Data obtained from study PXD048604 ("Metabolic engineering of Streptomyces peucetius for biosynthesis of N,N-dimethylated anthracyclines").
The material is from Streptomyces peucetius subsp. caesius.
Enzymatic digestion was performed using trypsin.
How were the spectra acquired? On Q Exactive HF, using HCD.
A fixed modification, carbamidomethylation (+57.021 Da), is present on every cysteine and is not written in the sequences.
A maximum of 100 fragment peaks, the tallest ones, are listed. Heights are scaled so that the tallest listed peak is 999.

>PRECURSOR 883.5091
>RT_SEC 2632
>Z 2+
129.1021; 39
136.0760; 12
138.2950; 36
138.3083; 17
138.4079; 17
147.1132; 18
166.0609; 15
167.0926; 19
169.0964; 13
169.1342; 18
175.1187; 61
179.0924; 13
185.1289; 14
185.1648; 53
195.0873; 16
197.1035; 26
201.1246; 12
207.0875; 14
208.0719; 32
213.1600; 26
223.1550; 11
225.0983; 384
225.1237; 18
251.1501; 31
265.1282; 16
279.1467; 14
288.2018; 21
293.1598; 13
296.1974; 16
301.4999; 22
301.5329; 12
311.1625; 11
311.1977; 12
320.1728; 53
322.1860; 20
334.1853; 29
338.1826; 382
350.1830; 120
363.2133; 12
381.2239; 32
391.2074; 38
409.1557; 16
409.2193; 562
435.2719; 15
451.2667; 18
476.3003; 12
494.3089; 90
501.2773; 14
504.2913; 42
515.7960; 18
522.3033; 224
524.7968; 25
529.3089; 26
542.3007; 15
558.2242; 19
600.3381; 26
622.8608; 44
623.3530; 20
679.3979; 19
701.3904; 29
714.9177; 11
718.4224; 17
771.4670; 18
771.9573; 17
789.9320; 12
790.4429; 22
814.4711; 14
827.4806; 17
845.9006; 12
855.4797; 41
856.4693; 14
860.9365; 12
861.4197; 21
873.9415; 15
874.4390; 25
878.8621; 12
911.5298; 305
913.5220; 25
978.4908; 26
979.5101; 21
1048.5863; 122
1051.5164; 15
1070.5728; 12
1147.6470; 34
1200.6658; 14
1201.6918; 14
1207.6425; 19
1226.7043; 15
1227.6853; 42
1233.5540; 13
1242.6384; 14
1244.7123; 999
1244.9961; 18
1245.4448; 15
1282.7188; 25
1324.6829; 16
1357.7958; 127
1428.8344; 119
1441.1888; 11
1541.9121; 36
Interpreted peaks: {"y1 +R": 175.1187, "y2 +L": 288.2018, "y5 +GPS": 529.3089, "y6 +A": 600.3381, "y7 +T": 701.3904, "y8 +L": 814.4711, "y9 +P": 911.5298, "y10 +H": 1048.5863, "y10^2+": 524.7968, "y11 +V": 1147.6470, "y12 +P": 1244.7123, "y12^2+": 622.8608, "y13 +L": 1357.7958, "y13^2+": 679.3979, "y14 +A": 1428.8344, "y14^2+": 714.9177, "y15 +L": 1541.9121, "y15^2+": 771.4670, "b2 +SH": 225.0983, "b3 +L": 338.1826, "b4 +A": 409.2193, "b5 +L": 522.3033, "b7 +PV": 718.4224, "b8 +H": 855.4797, "y10-18^2+": 515.7960, "y12-18": 1226.7043, "y12-17": 1227.6853, "b2-18": 207.0875, "b3-18": 320.1728, "b4-18": 391.2074, "b5-18": 504.2913, "a2": 197.1035, "a4": 381.2239, "a5": 494.3089, "LA internal": 185.1289, "SL internal": 201.1246, "HL-28 internal": 223.1550, "HL internal": 251.1501, "HLA internal": 322.1860, "PVH internal": 334.1853, "HLAL internal": 435.2719}
Possible peptides:
* SHLALPVHPLTAGPSLR: 0.99
Mods: none; Chemical formula: C80H132N24O21; Calculated mass: 1764.9999 Da; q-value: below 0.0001; Order taken from the database: S1-H2, G13-S15